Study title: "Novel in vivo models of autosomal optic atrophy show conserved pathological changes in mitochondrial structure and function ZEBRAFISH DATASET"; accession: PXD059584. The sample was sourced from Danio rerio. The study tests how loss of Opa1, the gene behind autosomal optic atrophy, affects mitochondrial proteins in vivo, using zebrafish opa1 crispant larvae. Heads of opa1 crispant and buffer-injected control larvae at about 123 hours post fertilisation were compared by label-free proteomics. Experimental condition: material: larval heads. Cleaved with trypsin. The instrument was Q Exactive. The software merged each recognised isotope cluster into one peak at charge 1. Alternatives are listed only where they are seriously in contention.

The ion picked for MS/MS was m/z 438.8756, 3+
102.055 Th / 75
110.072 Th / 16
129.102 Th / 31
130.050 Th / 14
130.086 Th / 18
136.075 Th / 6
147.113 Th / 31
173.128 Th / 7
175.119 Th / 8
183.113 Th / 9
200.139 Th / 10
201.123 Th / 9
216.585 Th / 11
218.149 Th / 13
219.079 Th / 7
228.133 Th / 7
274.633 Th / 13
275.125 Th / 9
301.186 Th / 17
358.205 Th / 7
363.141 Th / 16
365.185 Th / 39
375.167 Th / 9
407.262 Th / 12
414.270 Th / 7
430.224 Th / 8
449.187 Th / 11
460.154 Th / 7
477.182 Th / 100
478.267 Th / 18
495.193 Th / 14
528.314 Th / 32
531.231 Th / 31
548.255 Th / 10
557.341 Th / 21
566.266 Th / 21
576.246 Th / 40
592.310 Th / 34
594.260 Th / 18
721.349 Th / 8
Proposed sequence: ENHNVENIM[+15.9949]AK
Certainty: almost certain, 99%
Mods: oxidation on M9; Matched intensity: 76%; Protein's organism: Danio rerio; Precursor neutral mass: 1313.605 Da
Fragment assignments:
102.055 Th / 75 "a1"
110.072 Th / 16 "immonium H"
129.102 Th / 31 "y1-H2O"
130.050 Th / 14 "?"
130.086 Th / 18 "y1-NH3"
136.075 Th / 6 "?"
147.113 Th / 31 "y1"
173.128 Th / 7 "?"
175.119 Th / 8 "?"
183.113 Th / 9 "?"
200.139 Th / 10 "y2-H2O"
201.123 Th / 9 "y2-NH3"
216.585 Th / 11 "?"
218.149 Th / 13 "y2"
219.079 Th / 7 "internal M[+15.9949]A"
228.133 Th / 7 "internal NI"
274.633 Th / 13 "?"
275.125 Th / 9 "?"
301.186 Th / 17 "y3-CH4SO"
358.205 Th / 7 "?"
363.141 Th / 16 "b3-H2O"
365.185 Th / 39 "y3"
375.167 Th / 9 "internal NIM[+15.9949]"
407.262 Th / 12 "?"
414.270 Th / 7 "y4-CH4SO"
430.224 Th / 8 "?"
449.187 Th / 11 "?"
460.154 Th / 7 "?"
477.182 Th / 100 "b4-H2O"
478.267 Th / 18 "y4"
495.193 Th / 14 "b4"
528.314 Th / 32 "y5-CH4SO"
531.231 Th / 31 "?"
548.255 Th / 10 "?"
557.341 Th / 21 "?"
566.266 Th / 21 "a5"
576.246 Th / 40 "b5-H2O"
592.310 Th / 34 "y5"
594.260 Th / 18 "b5"
721.349 Th / 8 "y6"